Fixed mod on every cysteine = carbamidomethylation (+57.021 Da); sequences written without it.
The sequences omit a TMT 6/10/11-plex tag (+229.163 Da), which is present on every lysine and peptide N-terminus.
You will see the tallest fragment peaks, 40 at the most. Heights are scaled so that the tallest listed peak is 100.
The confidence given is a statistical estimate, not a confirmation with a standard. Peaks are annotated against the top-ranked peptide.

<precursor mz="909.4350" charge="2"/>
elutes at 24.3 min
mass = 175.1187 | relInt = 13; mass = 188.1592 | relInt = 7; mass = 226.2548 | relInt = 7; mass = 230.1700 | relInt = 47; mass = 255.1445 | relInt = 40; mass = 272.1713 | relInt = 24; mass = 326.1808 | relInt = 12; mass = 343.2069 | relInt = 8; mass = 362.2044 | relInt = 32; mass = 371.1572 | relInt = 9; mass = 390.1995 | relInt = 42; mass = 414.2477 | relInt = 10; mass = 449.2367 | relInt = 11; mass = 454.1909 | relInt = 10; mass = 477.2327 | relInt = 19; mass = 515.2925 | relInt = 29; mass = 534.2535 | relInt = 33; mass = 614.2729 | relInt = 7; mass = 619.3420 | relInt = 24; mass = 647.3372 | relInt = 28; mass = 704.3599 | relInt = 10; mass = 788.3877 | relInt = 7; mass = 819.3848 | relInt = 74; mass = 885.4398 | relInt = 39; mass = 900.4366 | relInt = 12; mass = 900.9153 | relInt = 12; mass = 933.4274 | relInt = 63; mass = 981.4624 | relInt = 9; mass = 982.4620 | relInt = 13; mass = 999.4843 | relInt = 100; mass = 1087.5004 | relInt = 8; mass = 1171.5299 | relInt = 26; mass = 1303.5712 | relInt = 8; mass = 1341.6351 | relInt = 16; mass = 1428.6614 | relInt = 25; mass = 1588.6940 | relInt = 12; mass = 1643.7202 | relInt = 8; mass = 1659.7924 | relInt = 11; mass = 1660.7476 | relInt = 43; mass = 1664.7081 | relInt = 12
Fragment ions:
ion	m/z
y1	175.12
y2	272.17
y3	343.21
y4	414.25
y5	515.29
y8	788.39
y9	885.44
y10	999.48
y12	1171.53
y14	1341.64
y15	1428.66
b1	390.20
b2	477.23
b3	534.25
b4	647.34
b5	704.36
b6	819.38
b7	933.43
b9	1087.50
b11	1303.57
y2-17	255.14
y3-17	326.18
y10-17	982.46
a1	362.20
a2	449.24
a4	619.34
p-18^2	900.44
p-17^2	900.92
int. PGSE	371.16
intact tag	230.17
Best match: CSGIGDNPGSETAAPR 0.99
Mods: only the fixed ones
Formula: C70[13C]4H121N22[15N]O28S
Theoretical neutral mass: 1816.8577 Da
Intensity explained: 86%
Bonds covered: 14 of 15
Order taken from the database: S10-E11

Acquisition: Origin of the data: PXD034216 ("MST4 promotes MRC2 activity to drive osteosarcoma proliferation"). The biological source of the sample is Homo sapiens. Experimental condition: strain: SaOS-2; material: osteosarcoma cells; tmt mix: MST4 overexpression and empty vector control, three replicates each. The digestion used trypsin. Fragmentation by HCD; spectra measured on Orbitrap Fusion.